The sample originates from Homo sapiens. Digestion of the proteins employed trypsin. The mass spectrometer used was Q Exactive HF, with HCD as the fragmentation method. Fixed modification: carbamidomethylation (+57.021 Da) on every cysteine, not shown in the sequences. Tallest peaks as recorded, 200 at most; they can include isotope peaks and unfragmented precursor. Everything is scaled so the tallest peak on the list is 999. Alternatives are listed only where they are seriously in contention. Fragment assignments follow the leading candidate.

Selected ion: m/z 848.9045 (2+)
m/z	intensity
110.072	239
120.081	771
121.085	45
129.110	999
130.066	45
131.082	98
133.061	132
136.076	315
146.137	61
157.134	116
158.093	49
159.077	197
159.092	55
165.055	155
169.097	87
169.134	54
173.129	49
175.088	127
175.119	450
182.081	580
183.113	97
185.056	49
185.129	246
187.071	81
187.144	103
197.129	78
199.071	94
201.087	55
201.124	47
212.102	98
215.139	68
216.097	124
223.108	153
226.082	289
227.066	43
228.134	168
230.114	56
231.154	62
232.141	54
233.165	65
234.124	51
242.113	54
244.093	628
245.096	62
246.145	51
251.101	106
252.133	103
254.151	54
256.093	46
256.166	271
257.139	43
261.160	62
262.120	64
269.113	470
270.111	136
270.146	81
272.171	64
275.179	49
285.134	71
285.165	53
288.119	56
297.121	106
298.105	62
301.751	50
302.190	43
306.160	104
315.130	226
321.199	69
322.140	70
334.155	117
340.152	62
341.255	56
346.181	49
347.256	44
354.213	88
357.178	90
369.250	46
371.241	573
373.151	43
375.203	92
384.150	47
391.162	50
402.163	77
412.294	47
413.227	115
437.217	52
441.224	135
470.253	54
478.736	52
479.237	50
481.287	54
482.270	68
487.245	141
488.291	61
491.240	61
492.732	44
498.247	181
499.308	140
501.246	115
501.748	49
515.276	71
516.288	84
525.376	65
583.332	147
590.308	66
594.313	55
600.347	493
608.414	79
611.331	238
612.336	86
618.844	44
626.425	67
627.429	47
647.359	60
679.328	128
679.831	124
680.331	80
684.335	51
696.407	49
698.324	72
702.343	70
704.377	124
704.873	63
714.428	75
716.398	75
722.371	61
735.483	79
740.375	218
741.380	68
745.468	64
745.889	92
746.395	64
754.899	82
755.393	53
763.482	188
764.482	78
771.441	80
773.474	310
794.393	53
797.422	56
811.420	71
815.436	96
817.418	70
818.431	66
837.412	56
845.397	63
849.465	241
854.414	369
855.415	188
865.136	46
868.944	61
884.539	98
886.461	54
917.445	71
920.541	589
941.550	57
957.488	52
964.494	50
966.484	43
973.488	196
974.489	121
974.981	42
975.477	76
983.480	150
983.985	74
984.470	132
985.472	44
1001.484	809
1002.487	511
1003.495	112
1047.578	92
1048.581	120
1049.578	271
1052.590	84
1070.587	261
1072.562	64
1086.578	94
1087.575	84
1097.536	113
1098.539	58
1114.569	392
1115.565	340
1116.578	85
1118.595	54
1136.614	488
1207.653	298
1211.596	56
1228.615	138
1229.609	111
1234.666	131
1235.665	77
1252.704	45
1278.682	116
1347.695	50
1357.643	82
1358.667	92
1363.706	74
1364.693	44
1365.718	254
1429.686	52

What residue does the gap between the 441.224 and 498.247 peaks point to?
The interval measures 57.023 and matches glycine (G), residue mass 57.021.

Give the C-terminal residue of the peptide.
Tyrosine [Y].

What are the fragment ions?
182.081,y1 +Y
269.113,y2 +S
340.152,y3 +A
441.224,b4
498.247,b5 +G
611.331,b6 +I
740.375,b7 +E
854.414,b8 +N
1001.484,b9 +F
501.246,b9++
1114.569,b10 +I
1228.615,b11 +N
1357.643,b12 +E
679.328,b12++
251.101,y2-H2O
322.140,y3-H2O
983.480,b9-H2O
492.732,b9-NH3++
1097.536,b10-NH3
1211.596,b11-NH3
413.227,a4
470.253,a5
583.332,a6
973.488,a9
1086.578,a10
270.111,int EAS-H2O
288.119,int EAS
297.121,int NEA-H2O
315.130,int NEA
357.178,int IEN
373.151,int ENF-H2O
375.203,int NFI
391.162,int ENF
402.163,int NEAS
437.217,int HGIE
110.072,Imm-H
120.081,Imm-F
136.076,Imm-Y
121.085,Imm-F isotope
501.748,b9++ isotope
612.336,b6 isotope
679.831,b12++ isotope
680.331,b12++ 2nd isotope
741.380,b7 isotope
855.415,b8 isotope
974.489,a9 isotope
1002.487,b9 isotope
1003.495,b9 2nd isotope
1087.575,a10 isotope
1098.539,b10-NH3 isotope
1115.565,b10 isotope
1116.578,b10 2nd isotope
1229.609,b11 isotope

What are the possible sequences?
GVFHGIENFINEASY
Confidence: almost certain

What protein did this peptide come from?
Glutamate dehydrogenase 2, mitochondrial (GLUD2, P49448), residues 275 to 289; the same sequence is also encoded elsewhere (other genes: 1).

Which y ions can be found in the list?
y1, y2 and y3.